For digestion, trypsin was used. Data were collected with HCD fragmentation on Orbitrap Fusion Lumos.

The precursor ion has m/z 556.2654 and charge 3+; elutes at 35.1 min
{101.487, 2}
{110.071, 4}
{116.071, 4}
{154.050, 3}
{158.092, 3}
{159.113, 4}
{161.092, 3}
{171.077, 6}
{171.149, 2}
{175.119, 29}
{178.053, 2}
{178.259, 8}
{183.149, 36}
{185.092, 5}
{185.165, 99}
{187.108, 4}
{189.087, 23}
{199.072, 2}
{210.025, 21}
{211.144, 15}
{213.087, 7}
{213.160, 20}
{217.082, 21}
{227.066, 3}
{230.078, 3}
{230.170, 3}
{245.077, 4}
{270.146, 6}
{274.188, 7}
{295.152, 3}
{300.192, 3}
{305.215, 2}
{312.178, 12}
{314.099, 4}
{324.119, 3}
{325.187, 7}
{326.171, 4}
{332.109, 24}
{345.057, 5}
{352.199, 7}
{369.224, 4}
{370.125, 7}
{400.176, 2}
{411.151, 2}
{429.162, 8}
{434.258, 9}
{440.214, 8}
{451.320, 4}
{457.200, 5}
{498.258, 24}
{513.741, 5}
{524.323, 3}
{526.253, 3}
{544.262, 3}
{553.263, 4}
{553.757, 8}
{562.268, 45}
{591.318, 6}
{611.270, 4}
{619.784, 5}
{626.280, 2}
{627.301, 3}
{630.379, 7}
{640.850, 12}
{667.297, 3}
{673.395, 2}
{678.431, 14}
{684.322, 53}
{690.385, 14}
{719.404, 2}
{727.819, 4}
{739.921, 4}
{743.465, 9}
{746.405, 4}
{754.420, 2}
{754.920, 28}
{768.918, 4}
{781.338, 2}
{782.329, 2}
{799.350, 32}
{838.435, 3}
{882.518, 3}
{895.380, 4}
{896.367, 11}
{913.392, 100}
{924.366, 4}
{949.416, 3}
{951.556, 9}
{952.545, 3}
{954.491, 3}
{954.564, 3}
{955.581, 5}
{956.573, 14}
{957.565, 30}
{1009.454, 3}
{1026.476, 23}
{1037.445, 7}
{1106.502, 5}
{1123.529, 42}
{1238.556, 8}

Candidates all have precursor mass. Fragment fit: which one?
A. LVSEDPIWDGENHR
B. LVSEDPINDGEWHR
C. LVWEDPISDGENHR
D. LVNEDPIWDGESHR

B, namely LVSEDPINDGEWHR.

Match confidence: near certain, 99%
Peaks accounted for:
ion	m/z
y1	175.12
y2	312.18
y3	498.26
y4	627.30
y5	684.32
y6	799.35
y6 2+	400.18
y7	913.39
y7 2+	457.20
y8	1026.48
y8 2+	513.74
y9	1123.53
y9 2+	562.27
y10	1238.56
y10 2+	619.78
y12 2+	727.82
b2	213.16
b3	300.19
b5	544.26
y1-NH3	158.09
y2-NH3	295.15
y5-NH3	667.30
y6-H2O	781.34
y6-NH3	782.33
y7-H2O	895.38
y7-NH3	896.37
y8-NH3	1009.45
y9-NH3	1106.50
y9-H2O 2+	553.26
y9-NH3 2+	553.76
y10-NH3 2+	611.27
b5-H2O	526.25
a2	185.17
internal-VS-CO	159.11
internal-PI-CO	183.15
internal-DP-CO	185.09
internal-VS	187.11
internal-SE-CO	189.09
internal-SE-H2O	199.07
internal-PI	211.14
internal-DP	213.09
internal-SE	217.08
internal-ED-H2O	227.07
internal-ND	230.08
internal-ED	245.08
internal-SED-H2O	314.10
internal-PIN	325.19
internal-DPI	326.17
internal-SED	332.11
internal-SEDP	429.16
internal-DPIN	440.21
internal-PINDGE	626.28
imm(H)	110.07